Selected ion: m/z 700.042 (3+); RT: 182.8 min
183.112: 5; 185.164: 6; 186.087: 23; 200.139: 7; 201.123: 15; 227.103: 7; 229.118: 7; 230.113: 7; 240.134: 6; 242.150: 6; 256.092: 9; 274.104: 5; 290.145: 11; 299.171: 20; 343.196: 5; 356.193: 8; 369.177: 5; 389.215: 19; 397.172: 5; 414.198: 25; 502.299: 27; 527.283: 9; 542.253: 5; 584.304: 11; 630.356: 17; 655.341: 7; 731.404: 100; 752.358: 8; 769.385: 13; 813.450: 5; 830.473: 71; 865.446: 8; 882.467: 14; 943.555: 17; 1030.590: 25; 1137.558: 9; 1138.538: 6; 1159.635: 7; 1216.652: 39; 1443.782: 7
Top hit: NALDIQNLGESLVTQLVDR
Confidence: confident, 99%
PTMs: none; Molecular formula: C89H152N26O32; Explained intensity: 92%; Bonds covered: 16 of 18; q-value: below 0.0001; Protein match: DNA ligase (ligA, Q8KF74); Position in protein: 454-472; Neutral mass: 2097.104 Da; Residues whose order the peaks leave open: N1-A2, D18-R19
Peak labels:
183.112: 5 "SL-H2O internal"; 185.164: 6 "?"; 186.087: 23 "b2"; 200.139: 7 "?"; 201.123: 15 "SL internal"; 227.103: 7 "?"; 229.118: 7 "LD internal"; 230.113: 7 "TQ internal"; 240.134: 6 "?"; 242.150: 6 "IQ internal"; 256.092: 9 "GES-H2O internal"; 274.104: 5 "GES internal"; 290.145: 11 "y2"; 299.171: 20 "b3"; 343.196: 5 "TQL internal"; 356.193: 8 "IQN internal"; 369.177: 5 "?"; 389.215: 19 "y3"; 397.172: 5 "b4-NH3"; 414.198: 25 "b4"; 502.299: 27 "y4"; 527.283: 9 "b5"; 542.253: 5 "?"; 584.304: 11 "?"; 630.356: 17 "y5"; 655.341: 7 "b6"; 731.404: 100 "y6"; 752.358: 8 "b7-NH3"; 769.385: 13 "b7"; 813.450: 5 "y7-NH3"; 830.473: 71 "y7"; 865.446: 8 "b8-NH3"; 882.467: 14 "b8"; 943.555: 17 "y8"; 1030.590: 25 "y9"; 1137.558: 9 "b11-H2O"; 1138.538: 6 "b11-NH3"; 1159.635: 7 "y10"; 1216.652: 39 "y11"; 1443.782: 7 "y13"

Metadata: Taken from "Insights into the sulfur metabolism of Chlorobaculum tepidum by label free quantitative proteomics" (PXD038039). Origin (species): Chlorobaculum tepidum TLS. Recorded for this sample: material: whole cell lysate; time: 20 hours post incubation. For digestion, trypsin was used. Peptides were fragmented with HCD.